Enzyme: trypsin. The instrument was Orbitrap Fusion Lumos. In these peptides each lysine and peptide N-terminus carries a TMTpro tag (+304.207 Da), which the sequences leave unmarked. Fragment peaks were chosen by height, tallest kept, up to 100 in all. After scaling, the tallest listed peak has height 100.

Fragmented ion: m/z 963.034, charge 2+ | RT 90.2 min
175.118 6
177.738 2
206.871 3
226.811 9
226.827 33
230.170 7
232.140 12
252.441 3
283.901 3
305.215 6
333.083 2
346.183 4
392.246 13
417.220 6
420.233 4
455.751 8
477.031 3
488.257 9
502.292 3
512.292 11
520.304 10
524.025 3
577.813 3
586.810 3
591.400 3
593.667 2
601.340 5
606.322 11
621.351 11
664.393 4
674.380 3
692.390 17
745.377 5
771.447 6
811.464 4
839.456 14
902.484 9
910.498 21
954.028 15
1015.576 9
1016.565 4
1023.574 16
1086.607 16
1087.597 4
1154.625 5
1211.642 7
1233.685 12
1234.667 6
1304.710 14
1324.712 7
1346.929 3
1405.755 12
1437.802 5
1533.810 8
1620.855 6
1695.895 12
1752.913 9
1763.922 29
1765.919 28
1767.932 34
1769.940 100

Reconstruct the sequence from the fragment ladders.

In neutral form, the 2+ precursor at m/z 963.034 has a mass of 1924.053 Da.

With water plus a proton (19.018) as the starting point, the y ladder from the C-terminus reads:
y1 175.118: +156.100 = R
y2 232.140: +57.022 = G
y3 346.183: +114.043 = N
y4 417.220: +71.037 = A
y5 488.257: +71.037 = A
y6 601.340: +113.083 = L/I
y8 771.447: +170.107 = possibly A + V, or G + L/I (order not shown)
y9 902.484: +131.037 = M
y10 1015.576: +113.092 = L/I
y11 1086.607: +71.031 = A
y12 1233.685: +147.078 = F
y13 1304.710: +71.025 = A
y14 1405.755: +101.045 = T
y15 1533.810: +128.055 = Q
Mass difference, last y ion to MH+: 391.25 = S with the terminal +304.21

b-ion series, N-terminus onward, starting at 1.007 (a proton):
b1 392.246: +391.239 = S with the terminal +304.21
b2 520.304: +128.058 = Q
b3 621.351: +101.047 = T
b4 692.390: +71.039 = A
b5 839.456: +147.066 = F
b6 910.498: +71.042 = A
b7 1023.574: +113.076 = L/I
b8 1154.625: +131.051 = M
b9 1211.642: +57.017 = G
b10 1324.712: +113.070 = L/I
b11 1437.802: +113.090 = L/I

Result: SQTAFALMGLLAANGR, 1924.053 Da (calculated). Note that the steps do not separate L from I.

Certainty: very high
Peak labels:
175.118: y1+
232.140: y2+
305.215: cleaved tag
346.183: y3+
392.246: b1+
417.220: y4+
488.257: y5+
502.292: b2-H2O+
520.304: b2+
601.340: y6+
621.351: b3+
664.393: a4+
674.380: b4-H2O+
692.390: b4+
771.447: y8+
811.464: a5+
839.456: b5+
902.484: y9+
910.498: b6+
954.028: precursor-H2O++
1015.576: y10+
1023.574: b7+
1086.607: y11+
1154.625: b8+
1211.642: b9+
1233.685: y12+
1304.710: y13+
1324.712: b10+
1405.755: y14+
1437.802: b11+
1533.810: y15+